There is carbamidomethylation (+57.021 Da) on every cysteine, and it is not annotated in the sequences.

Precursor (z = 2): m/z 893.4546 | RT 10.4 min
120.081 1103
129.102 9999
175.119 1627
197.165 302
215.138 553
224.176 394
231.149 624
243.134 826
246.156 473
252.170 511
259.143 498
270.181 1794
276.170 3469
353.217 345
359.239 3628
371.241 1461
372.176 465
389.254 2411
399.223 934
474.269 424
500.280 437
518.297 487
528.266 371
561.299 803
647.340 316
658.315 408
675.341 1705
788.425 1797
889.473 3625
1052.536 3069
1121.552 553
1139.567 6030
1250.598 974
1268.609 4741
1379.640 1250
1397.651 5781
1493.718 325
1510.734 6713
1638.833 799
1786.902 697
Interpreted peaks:
175.12: y1
246.16: y2
359.24: y3
474.27: y4
561.30: y5
675.34: y6
788.43: y7
889.47: y8
1052.54: y9
1139.57: y10
1268.61: y11
1397.65: y12
1510.73: y13
1638.83: y14
276.17: b2
389.25: b3
518.30: b4
647.34: b5
658.32: y6-NH3
1121.55: y10-H2O
1250.60: y11-H2O
1379.64: y12-H2O
1493.72: y13-NH3
259.14: b2-NH3
371.24: b3-H2O
215.14: int. TL
243.13: int. LE
372.18: int. LEE
120.08: immonium F
ID: FKLEESYTLNSDLAR 99%
Mods: none | Monoisotopic mass: 1784.8945 Da | Mass error: +0.1 ppm | Intensity explained: 77% | Backbone bonds with an ion: 14 of 14 | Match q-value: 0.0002 | Residues the ladder does not order: none

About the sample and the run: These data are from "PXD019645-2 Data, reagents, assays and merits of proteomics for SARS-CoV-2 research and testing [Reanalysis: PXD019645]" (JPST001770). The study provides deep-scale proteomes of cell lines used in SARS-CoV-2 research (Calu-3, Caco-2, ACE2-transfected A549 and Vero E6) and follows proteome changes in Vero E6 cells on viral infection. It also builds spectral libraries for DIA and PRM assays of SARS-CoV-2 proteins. The peptides result from digestion with trypsin. Instrument: Orbitrap Fusion Lumos.